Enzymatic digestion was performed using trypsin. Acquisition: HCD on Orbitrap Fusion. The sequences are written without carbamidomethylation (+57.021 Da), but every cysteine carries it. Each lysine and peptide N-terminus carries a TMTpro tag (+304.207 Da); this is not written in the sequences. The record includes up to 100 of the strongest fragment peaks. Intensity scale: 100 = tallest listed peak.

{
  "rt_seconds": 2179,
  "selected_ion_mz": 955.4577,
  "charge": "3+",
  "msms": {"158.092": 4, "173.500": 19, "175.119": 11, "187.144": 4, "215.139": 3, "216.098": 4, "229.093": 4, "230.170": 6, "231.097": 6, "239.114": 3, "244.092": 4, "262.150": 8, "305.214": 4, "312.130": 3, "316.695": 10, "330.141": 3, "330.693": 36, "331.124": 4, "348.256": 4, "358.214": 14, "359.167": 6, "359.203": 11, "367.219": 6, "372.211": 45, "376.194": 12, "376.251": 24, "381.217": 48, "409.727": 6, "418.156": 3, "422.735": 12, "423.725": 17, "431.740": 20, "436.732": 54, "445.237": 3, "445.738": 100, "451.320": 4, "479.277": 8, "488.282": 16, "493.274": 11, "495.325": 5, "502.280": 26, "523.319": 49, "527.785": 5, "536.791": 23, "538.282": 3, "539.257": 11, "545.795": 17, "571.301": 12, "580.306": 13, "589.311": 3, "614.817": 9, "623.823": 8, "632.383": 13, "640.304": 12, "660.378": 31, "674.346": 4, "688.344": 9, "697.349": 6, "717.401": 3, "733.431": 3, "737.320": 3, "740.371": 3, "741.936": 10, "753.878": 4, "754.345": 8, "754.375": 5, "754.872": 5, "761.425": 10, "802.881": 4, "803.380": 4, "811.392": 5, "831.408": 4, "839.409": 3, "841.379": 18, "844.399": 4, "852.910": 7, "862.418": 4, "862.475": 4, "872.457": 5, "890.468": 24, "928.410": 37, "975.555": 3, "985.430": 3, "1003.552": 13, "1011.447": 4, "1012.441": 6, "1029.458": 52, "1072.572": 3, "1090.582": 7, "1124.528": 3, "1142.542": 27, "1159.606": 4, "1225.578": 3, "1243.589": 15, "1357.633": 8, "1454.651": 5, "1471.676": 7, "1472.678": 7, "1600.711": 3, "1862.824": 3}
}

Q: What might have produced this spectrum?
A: {"AFHTEISSSENNTLTSSNTYNSR": "very high, 99%"}

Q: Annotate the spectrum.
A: 158.092 y1-NH3, 175.119 y1, 187.144 int TL-CO, 215.139 int TL, 216.098 int NT, 229.093 int NN, 231.097 int TE, 239.114 int HT, 244.092 int EN, 262.150 y2, 305.214 cleaved tag, 312.130 int NNT-H2O, 330.141 int NNT, 330.693 b3++, 331.124 int SEN, 348.256 a1, 359.167 y3-NH3, 372.211 b4-H2O++, 376.194 y3, 376.251 b1, 381.217 b4++, 418.156 int SSEN, 436.732 b5-H2O++, 445.738 b5++, 493.274 b6-H2O++, 495.325 a2, 502.280 b6++, 523.319 b2, 536.791 b7-H2O++, 539.257 y4, 545.795 b7++, 580.306 b8-H2O++, 589.311 b8++, 623.823 b9-H2O++, 632.383 a3, 640.304 y5, 660.378 b3, 688.344 b10-H2O++, 697.349 b10++, 733.431 a4, 737.320 y6-NH3, 754.345 y6, 754.375 b11++, 754.872 b11++ isotope, 761.425 b4, 802.881 b12-NH3++, 803.380 b12-NH3++ isotope, 811.392 b12++, 841.379 y7, 852.910 b13-H2O++, 862.475 a5, 872.457 b5-H2O, 890.468 b5, 928.410 y8, 975.555 a6, 1003.552 b6, 1011.447 y9-H2O, 1012.441 y9-NH3, 1029.458 y9, 1072.572 b7-H2O, 1090.582 b7, 1124.528 y10-H2O, 1142.542 y10, 1159.606 b8-H2O, 1225.578 y11-H2O, 1243.589 y11, 1357.633 y12, 1454.651 y13-NH3, 1471.676 y13, 1472.678 y13 isotope, 1600.711 y14

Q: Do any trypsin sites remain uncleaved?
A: Missed cleavages: none.

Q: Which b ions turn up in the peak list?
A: b1, b2, b3, b4, b5, b6, b7, b8, b10, b11 and b12.